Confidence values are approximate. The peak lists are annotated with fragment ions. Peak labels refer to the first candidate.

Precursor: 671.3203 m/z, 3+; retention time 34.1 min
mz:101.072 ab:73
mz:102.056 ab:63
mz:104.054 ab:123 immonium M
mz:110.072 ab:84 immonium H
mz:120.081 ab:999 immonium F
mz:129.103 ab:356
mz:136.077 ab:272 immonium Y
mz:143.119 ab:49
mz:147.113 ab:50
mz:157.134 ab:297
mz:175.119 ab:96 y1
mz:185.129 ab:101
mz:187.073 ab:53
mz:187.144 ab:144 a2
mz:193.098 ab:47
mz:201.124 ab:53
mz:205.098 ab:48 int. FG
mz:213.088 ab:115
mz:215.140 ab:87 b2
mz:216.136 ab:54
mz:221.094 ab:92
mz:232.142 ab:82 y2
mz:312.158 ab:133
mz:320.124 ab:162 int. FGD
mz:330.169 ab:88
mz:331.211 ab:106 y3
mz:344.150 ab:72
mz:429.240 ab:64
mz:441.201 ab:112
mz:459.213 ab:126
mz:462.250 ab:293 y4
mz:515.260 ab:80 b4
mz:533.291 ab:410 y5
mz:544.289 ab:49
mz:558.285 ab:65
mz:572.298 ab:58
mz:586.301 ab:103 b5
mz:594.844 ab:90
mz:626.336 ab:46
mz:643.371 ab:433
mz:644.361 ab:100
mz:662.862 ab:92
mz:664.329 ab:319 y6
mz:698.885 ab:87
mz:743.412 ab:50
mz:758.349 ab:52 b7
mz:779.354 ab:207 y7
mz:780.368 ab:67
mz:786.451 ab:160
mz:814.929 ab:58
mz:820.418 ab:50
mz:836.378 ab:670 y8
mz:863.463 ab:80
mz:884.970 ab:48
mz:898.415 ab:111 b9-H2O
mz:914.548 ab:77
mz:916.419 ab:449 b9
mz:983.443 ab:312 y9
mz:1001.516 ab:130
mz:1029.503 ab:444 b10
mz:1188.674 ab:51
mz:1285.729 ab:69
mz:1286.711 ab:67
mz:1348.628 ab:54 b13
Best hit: TIYHAGDTGLFGDMAMVGR
Est. probability: 99%
Mods: none | Formula: C87H134N24O27S2 | Monoisotopic mass: 2010.9292 Da | Intensity explained: 59% | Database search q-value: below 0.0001 | Protein match: UPF0173 metal-dependent hydrolase SAMN02745219_00930 (SAMN02745219_00930, A0A1M6DIU6) | Order taken from the database: T1-I2, Y3-H4, G6-D7, T8-G9

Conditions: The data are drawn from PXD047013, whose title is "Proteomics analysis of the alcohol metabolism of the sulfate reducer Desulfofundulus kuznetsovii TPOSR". Sample organism: Desulfofundulus sp. TPOSR. Sample conditions: strain: TPOSR (DSM 110707); genome: GCF_011393055.1; material: cells; treatment: lactate (20 mM) as electron donor; time: mid-exponential phase. For digestion, trypsin was used. Acquisition details: instrument Orbitrap Exploris 480, fragmentation HCD.